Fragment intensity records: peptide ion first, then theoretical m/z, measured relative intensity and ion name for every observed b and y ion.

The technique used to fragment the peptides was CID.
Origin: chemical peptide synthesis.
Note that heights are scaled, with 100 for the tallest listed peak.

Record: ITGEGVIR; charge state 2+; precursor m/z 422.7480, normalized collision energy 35
Mz 175.119 Int 5 y(1);
Mz 215.139 Int 35 b(2);
Mz 288.203 Int 6 y(2);
Mz 315.682 Int 1 y(6)^2+;
Mz 366.206 Int 7 y(7)^2+;
Mz 387.271 Int 3 y(3);
Mz 401.203 Int 12 b(4);
Mz 444.293 Int 17 y(4);
Mz 458.225 Int 1 b(5);
Mz 557.293 Int 2 b(6);
Mz 573.336 Int 4 y(5);
Mz 630.357 Int 100 y(6);
Mz 670.377 Int 2 b(7);
Mz 731.405 Int 22 y(7)

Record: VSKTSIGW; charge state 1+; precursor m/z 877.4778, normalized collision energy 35
Mz 262.119 Int 2 y(2);
Mz 315.203 Int 5 b(3);
Mz 375.203 Int 4 y(3);
Mz 416.250 Int 12 b(4);
Mz 462.235 Int 6 y(4);
Mz 503.282 Int 10 b(5);
Mz 563.282 Int 12 y(5);
Mz 616.366 Int 100 b(6);
Mz 673.388 Int 49 b(7);
Mz 691.377 Int 26 y(6);
Mz 778.409 Int 6 y(7)

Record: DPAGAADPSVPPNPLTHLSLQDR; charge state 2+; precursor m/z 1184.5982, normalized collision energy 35
Mz 412.183 Int 3 b(5);
Mz 483.220 Int 15 b(6);
Mz 531.289 Int 2 y(4);
Mz 598.247 Int 18 b(7);
Mz 618.321 Int 3 y(5);
Mz 647.349 Int 1 y(11)^2+;
Mz 695.299 Int 3 b(8);
Mz 695.875 Int 1 y(12)^2+;
Mz 731.405 Int 4 y(6);
Mz 744.402 Int 29 y(13)^2+;
Mz 782.332 Int 2 b(9);
Mz 793.936 Int 2 y(14)^2+;
Mz 819.400 Int 1 b(17)^2+;
Mz 837.452 Int 2 y(15)^2+;
Mz 868.464 Int 5 y(7);
Mz 881.400 Int 21 b(10);
Mz 885.979 Int 95 y(16)^2+;
Mz 943.492 Int 4 y(17)^2+;
Mz 969.511 Int 5 y(8);
Mz 976.000 Int 2 b(20)^2+;
Mz 978.453 Int 2 b(11);
Mz 1014.529 Int 2 y(19)^2+;
Mz 1043.040 Int 9 y(20)^2+;
Mz 1075.505 Int 2 b(12);
Mz 1078.558 Int 10 y(21)^2+;
Mz 1082.595 Int 2 y(9);
Mz 1127.085 Int 100 y(22)^2+;
Mz 1293.691 Int 2 y(11);
Mz 1390.744 Int 5 y(12);
Mz 1399.685 Int 1 b(15);
Mz 1487.797 Int 71 y(13);
Mz 1586.865 Int 3 y(14);
Mz 1750.876 Int 1 b(18);
Mz 1770.950 Int 38 y(16)

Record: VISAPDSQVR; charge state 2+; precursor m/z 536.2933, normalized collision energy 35
Mz 213.160 Int 27 b(2);
Mz 274.187 Int 1 y(2);
Mz 300.192 Int 8 b(3);
Mz 351.182 Int 13 y(6)^2+;
Mz 371.229 Int 14 b(4);
Mz 386.701 Int 2 y(7)^2+;
Mz 430.217 Int 9 y(8)^2+;
Mz 486.759 Int 5 y(9)^2+;
Mz 489.278 Int 2 y(4);
Mz 604.305 Int 1 y(5);
Mz 701.358 Int 73 y(6);
Mz 772.395 Int 11 y(7);
Mz 859.427 Int 100 y(8);
Mz 897.468 Int 4 b(9)

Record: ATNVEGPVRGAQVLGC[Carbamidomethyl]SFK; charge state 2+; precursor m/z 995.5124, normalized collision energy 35
Mz 294.181 Int 4 y(2);
Mz 381.213 Int 10 y(3);
Mz 386.203 Int 3 b(4);
Mz 505.260 Int 14 y(9)^2+;
Mz 515.246 Int 4 b(5);
Mz 526.778 Int 3 b(11)^2+;
Mz 541.244 Int 10 y(4);
Mz 572.267 Int 3 b(6);
Mz 590.807 Int 3 b(12)^2+;
Mz 598.265 Int 35 y(5);
Mz 640.341 Int 6 b(13)^2+;
Mz 661.356 Int 3 y(12)^2+;
Mz 669.320 Int 3 b(7);
Mz 696.883 Int 28 b(14)^2+;
Mz 709.882 Int 9 y(13)^2+;
Mz 711.349 Int 35 y(6);
Mz 725.394 Int 6 b(15)^2+;
Mz 738.393 Int 100 y(14)^2+;
Mz 768.389 Int 14 b(8);
Mz 802.914 Int 8 y(15)^2+;
Mz 805.409 Int 5 b(16)^2+;
Mz 810.418 Int 18 y(7);
Mz 848.925 Int 4 b(17)^2+;
Mz 852.448 Int 13 y(16)^2+;
Mz 909.470 Int 12 y(17)^2+;
Mz 922.460 Int 10 b(18)^2+;
Mz 924.490 Int 17 b(9);
Mz 938.476 Int 14 y(8);
Mz 959.994 Int 18 y(18)^2+;
Mz 981.511 Int 12 b(10);
Mz 1009.514 Int 3 y(9);
Mz 1052.548 Int 13 b(11);
Mz 1066.535 Int 14 y(10);
Mz 1180.607 Int 22 b(12);
Mz 1222.636 Int 13 y(11);
Mz 1279.675 Int 33 b(13);
Mz 1321.704 Int 3 y(12);
Mz 1392.759 Int 53 b(14);
Mz 1418.757 Int 8 y(13);
Mz 1449.781 Int 19 b(15);
Mz 1475.779 Int 24 y(14);
Mz 1604.821 Int 9 y(15);
Mz 1609.812 Int 13 b(16);
Mz 1696.844 Int 8 b(17);
Mz 1703.890 Int 4 y(16);
Mz 1817.933 Int 3 y(17);
Mz 1843.912 Int 5 b(18)

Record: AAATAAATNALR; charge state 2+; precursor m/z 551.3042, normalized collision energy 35
Mz 175.119 Int 8 y(1);
Mz 214.119 Int 4 b(3);
Mz 288.203 Int 22 y(2);
Mz 315.166 Int 18 b(4);
Mz 323.188 Int 4 y(6)^2+;
Mz 358.706 Int 5 y(7)^2+;
Mz 359.240 Int 14 y(3);
Mz 386.203 Int 33 b(5);
Mz 394.225 Int 2 y(8)^2+;
Mz 444.749 Int 18 y(9)^2+;
Mz 457.241 Int 36 b(6);
Mz 473.283 Int 41 y(4);
Mz 480.267 Int 24 y(10)^2+;
Mz 515.786 Int 14 y(11)^2+;
Mz 528.278 Int 47 b(7);
Mz 574.331 Int 67 y(5);
Mz 629.325 Int 19 b(8);
Mz 645.368 Int 76 y(6);
Mz 716.405 Int 100 y(7);
Mz 743.368 Int 9 b(9);
Mz 787.442 Int 39 y(8);
Mz 814.405 Int 17 b(10);
Mz 888.490 Int 17 y(9);
Mz 927.489 Int 23 b(11);
Mz 959.527 Int 4 y(10)

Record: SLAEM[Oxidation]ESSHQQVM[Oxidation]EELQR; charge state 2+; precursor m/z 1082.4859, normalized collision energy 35
Mz 416.262 Int 24 y(3);
Mz 545.304 Int 41 y(4);
Mz 674.347 Int 29 y(5);
Mz 677.281 Int 18 b(6);
Mz 700.833 Int 12 y(11)^2+;
Mz 764.313 Int 18 b(7);
Mz 821.382 Int 82 y(6);
Mz 882.388 Int 53 y(14)^2+;
Mz 920.451 Int 65 y(7);
Mz 946.909 Int 29 y(15)^2+;
Mz 982.428 Int 76 y(16)^2+;
Mz 988.404 Int 29 b(9);
Mz 1038.970 Int 18 y(17)^2+;
Mz 1048.509 Int 100 y(8);
Mz 1116.463 Int 47 b(10);
Mz 1176.568 Int 82 y(9);
Mz 1244.521 Int 76 b(11);
Mz 1313.627 Int 100 y(10);
Mz 1343.590 Int 94 b(12);
Mz 1400.659 Int 47 y(11);
Mz 1487.691 Int 53 y(12);
Mz 1490.625 Int 18 b(13);
Mz 1616.733 Int 18 y(13);
Mz 1619.668 Int 24 b(14);
Mz 1748.710 Int 29 b(15);
Mz 1861.794 Int 6 b(16);
Mz 1989.853 Int 18 b(17)

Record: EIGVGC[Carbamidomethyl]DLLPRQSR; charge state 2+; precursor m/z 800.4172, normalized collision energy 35
Mz 243.134 Int 1 b(2);
Mz 262.151 Int 1 y(2);
Mz 390.210 Int 6 y(3);
Mz 399.224 Int 3 b(4);
Mz 435.269 Int 85 y(7)^2+;
Mz 456.245 Int 1 b(5);
Mz 492.783 Int 6 y(8)^2+;
Mz 546.311 Int 2 y(4);
Mz 572.798 Int 3 y(9)^2+;
Mz 601.309 Int 18 y(10)^2+;
Mz 616.276 Int 2 b(6);
Mz 643.363 Int 20 y(5);
Mz 650.843 Int 9 y(11)^2+;
Mz 669.845 Int 2 b(12)^2+;
Mz 679.354 Int 28 y(12)^2+;
Mz 713.361 Int 24 b(13)^2+;
Mz 731.303 Int 13 b(7);
Mz 735.896 Int 100 y(13)^2+;
Mz 756.448 Int 12 y(6);
Mz 844.387 Int 3 b(8);
Mz 869.532 Int 66 y(7);
Mz 957.471 Int 4 b(9);
Mz 984.559 Int 2 y(8);
Mz 1144.589 Int 1 y(9);
Mz 1201.611 Int 2 y(10);
Mz 1210.625 Int 6 b(11);
Mz 1338.683 Int 3 b(12);
Mz 1357.700 Int 1 y(12);
Mz 1425.715 Int 9 b(13)

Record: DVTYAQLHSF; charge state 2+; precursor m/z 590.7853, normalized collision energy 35
Mz 215.103 Int 20 b(2);
Mz 253.118 Int 11 y(2);
Mz 316.150 Int 21 b(3);
Mz 390.177 Int 32 y(3);
Mz 433.214 Int 5 y(7)^2+;
Mz 464.730 Int 2 b(8)^2+;
Mz 479.214 Int 10 b(4);
Mz 483.738 Int 100 y(8)^2+;
Mz 503.261 Int 27 y(4);
Mz 508.246 Int 4 b(9)^2+;
Mz 533.272 Int 5 y(9)^2+;
Mz 550.251 Int 27 b(5);
Mz 631.320 Int 43 y(5);
Mz 678.309 Int 14 b(6);
Mz 702.357 Int 73 y(6);
Mz 791.393 Int 26 b(7);
Mz 865.420 Int 61 y(7);
Mz 928.452 Int 25 b(8);
Mz 966.468 Int 90 y(8);
Mz 1015.484 Int 7 b(9)

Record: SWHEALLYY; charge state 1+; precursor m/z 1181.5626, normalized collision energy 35
Mz 411.178 Int 1 b(3);
Mz 540.220 Int 5 b(4);
Mz 611.257 Int 11 b(5);
Mz 724.341 Int 32 b(6);
Mz 837.425 Int 76 b(7);
Mz 908.451 Int 7 y(7);
Mz 1000.489 Int 100 b(8)

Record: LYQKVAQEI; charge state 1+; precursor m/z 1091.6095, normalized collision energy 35
Mz 405.213 Int 18 b(3);
Mz 533.308 Int 20 b(4);
Mz 559.309 Int 1 y(5);
Mz 632.377 Int 77 b(5);
Mz 687.404 Int 26 y(6);
Mz 703.414 Int 58 b(6);
Mz 815.462 Int 9 y(7);
Mz 831.472 Int 61 b(7);
Mz 960.515 Int 100 b(8);
Mz 978.525 Int 8 y(8)

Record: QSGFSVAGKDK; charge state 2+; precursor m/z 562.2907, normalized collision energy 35
Mz 216.098 Int 25 b(2);
Mz 262.140 Int 94 y(2);
Mz 390.235 Int 12 y(3);
Mz 420.188 Int 19 b(4);
Mz 431.725 Int 19 b(9)^2+;
Mz 447.256 Int 62 y(4);
Mz 454.745 Int 44 y(9)^2+;
Mz 489.238 Int 31 b(10)^2+;
Mz 498.261 Int 62 y(10)^2+;
Mz 507.220 Int 25 b(5);
Mz 518.293 Int 100 y(5);
Mz 617.362 Int 44 y(6);
Mz 677.325 Int 12 b(7);
Mz 704.394 Int 100 y(7);
Mz 734.347 Int 12 b(8);
Mz 851.462 Int 19 y(8);
Mz 862.442 Int 19 b(9);
Mz 908.484 Int 81 y(9);
Mz 977.469 Int 31 b(10);
Mz 995.516 Int 25 y(10)

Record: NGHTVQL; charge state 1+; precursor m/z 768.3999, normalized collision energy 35
Mz 260.160 Int 1 y(2);
Mz 309.131 Int 7 b(3);
Mz 410.178 Int 21 b(4);
Mz 460.277 Int 2 y(4);
Mz 509.247 Int 89 b(5);
Mz 597.336 Int 48 y(5);
Mz 637.305 Int 100 b(6);
Mz 654.357 Int 13 y(6)

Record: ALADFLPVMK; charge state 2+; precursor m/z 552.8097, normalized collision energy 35
Mz 185.128 Int 25 b(2);
Mz 256.166 Int 12 b(3);
Mz 278.153 Int 4 y(2);
Mz 367.717 Int 2 y(6)^2+;
Mz 371.193 Int 14 b(4);
Mz 377.222 Int 3 y(3);
Mz 425.231 Int 2 y(7)^2+;
Mz 460.749 Int 16 y(8)^2+;
Mz 474.274 Int 74 y(4);
Mz 517.291 Int 8 y(9)^2+;
Mz 518.261 Int 28 b(5);
Mz 587.359 Int 38 y(5);
Mz 631.345 Int 48 b(6);
Mz 734.427 Int 33 y(6);
Mz 827.466 Int 3 b(8);
Mz 849.454 Int 40 y(7);
Mz 920.491 Int 100 y(8);
Mz 958.507 Int 10 b(9)